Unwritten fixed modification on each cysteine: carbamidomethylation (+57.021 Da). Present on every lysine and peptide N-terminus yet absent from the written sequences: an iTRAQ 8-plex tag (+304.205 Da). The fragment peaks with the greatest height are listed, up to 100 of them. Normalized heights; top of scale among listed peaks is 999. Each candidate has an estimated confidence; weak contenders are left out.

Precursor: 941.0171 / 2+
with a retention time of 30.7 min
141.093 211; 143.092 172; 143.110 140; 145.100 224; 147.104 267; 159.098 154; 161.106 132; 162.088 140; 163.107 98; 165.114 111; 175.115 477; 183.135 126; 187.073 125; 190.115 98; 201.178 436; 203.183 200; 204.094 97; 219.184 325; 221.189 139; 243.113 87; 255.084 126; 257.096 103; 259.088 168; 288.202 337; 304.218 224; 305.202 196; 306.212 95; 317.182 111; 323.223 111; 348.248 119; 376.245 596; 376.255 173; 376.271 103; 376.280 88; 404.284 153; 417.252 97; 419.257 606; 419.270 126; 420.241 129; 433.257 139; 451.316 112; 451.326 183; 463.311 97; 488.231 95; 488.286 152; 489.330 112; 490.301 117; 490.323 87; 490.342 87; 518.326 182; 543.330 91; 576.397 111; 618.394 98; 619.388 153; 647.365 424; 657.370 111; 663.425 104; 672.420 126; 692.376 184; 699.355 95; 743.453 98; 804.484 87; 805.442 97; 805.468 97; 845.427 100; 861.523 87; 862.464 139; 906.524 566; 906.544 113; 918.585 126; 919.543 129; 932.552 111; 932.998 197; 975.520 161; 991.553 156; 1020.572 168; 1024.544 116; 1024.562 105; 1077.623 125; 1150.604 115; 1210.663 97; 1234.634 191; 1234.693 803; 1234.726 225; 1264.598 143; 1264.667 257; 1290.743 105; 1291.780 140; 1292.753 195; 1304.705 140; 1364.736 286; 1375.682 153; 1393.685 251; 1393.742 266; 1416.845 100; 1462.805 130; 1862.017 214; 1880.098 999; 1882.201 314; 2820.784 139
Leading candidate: NVEPIYGFASGGPLR (strong)
Chemical formula: C79[13C]7H133N22[15N]O24
Calculated monoisotopic mass: 1880.0099 Da
Species: Arachis hypogaea
Neutral mass: 1880.020 Da
Order not fixed by the main ion series: P4-Y6, G7-F8, A9-P13, L14-R15
Peak labels: 288.202 = y_2 | 657.370 = y_7 | 419.257 = b_1 | 518.326 = b_2 | 647.365 = b_3 | 1020.572 = b_6 | 1364.736 = b_10-H2O

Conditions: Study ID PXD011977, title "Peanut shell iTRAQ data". The analysed material came from Arachis hypogaea. Sample conditions: run type: fraction series; material: shell; extract: high-pH reversed-phase peptide fraction; itraq channels: mixed treatment conditions. The protein sample was treated with trypsin for digestion. Source instrument: TripleTOF 5600.